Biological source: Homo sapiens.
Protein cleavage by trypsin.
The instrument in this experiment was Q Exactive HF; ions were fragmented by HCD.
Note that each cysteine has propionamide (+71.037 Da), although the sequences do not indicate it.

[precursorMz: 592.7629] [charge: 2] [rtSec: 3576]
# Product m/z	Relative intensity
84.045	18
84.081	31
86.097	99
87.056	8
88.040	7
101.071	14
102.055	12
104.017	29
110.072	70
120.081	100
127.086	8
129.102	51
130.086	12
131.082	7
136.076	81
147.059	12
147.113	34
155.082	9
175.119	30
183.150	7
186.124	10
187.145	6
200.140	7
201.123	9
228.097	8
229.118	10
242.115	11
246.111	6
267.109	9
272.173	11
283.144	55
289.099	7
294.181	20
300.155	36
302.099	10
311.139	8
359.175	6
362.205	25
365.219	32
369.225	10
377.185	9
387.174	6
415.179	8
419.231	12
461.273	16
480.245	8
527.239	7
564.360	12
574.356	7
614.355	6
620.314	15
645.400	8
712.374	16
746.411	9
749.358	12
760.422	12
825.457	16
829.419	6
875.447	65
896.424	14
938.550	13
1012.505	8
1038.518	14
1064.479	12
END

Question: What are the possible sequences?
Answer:
- CNFESNFPR (prob. 99%)

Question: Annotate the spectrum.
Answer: y1 at 175.119 | y2 at 272.173 | y5 at 620.314 | y6 at 749.358 | y7 at 896.424 | b2 at 289.099 | a1 at 147.059 | imm E-H2O at 84.045 | imm N at 87.056 | imm E at 102.055 | imm F at 120.081